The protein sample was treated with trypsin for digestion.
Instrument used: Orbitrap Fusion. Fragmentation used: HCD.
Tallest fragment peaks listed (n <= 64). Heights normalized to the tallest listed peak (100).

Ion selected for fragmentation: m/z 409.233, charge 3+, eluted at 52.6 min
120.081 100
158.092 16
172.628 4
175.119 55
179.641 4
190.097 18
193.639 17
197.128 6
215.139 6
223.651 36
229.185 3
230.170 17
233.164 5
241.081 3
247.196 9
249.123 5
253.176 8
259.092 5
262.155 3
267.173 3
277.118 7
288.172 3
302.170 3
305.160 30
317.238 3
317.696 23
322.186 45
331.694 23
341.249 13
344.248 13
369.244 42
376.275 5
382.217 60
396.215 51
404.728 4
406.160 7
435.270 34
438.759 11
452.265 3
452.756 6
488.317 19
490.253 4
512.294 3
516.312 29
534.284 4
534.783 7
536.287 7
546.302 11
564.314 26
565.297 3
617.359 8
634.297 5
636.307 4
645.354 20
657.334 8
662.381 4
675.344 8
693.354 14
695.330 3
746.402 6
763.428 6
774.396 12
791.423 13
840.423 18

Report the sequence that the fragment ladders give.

Precursor m/z = 409.233, charge = 3+, neutral mass = 1224.677 Da.

y ions read from the C-terminal end; the starting point is water plus a proton (19.018):
y1 175.119: +156.101 = R
y2 322.186: +147.067 = F
y3 435.270: +113.084 = L/I
y4 564.314: +129.044 = E
y5 693.354: +129.040 = E
y6 840.423: +147.069 = F
Step from the last y ion to MH+: 385.26 = R with the terminal +229.16

b ions: N-terminus first, starting mass one proton (1.007):
b 662.381: +661.374 = a gap that this step does not resolve
b 791.423: +129.042 = E
(MH+ - H2O) less the final b ion: 416.25 = a gap that this step does not resolve

Peptide matched to the spectrum: [TMT6plex]-RFEEIFR, computed mass 1224.682 Da. The ladders do not distinguish L from I.

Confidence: very high, 99%
Ions assigned: 120.08 = immonium F, 158.09 = y(1)-NH3, 175.12 = y(1), 193.64 = b(1)++, 230.17 = intact tag, 241.08 = int EE-H2O, 249.12 = int FE-CO, 259.09 = int EE, 267.17 = b(2)++, 277.12 = int FE, 305.16 = y(2)-NH3, 322.19 = y(2), 331.69 = b(3)++, 396.22 = b(4)++, 406.16 = int FEE, 435.27 = y(3), 452.76 = b(5)++, 516.31 = b(2)-NH3, 546.30 = y(4)-H2O, 564.31 = y(4), 645.35 = b(3)-NH3, 662.38 = b(3), 675.34 = y(5)-H2O, 693.35 = y(5), 763.43 = a(4), 774.40 = b(4)-NH3, 791.42 = b(4), 840.42 = y(6)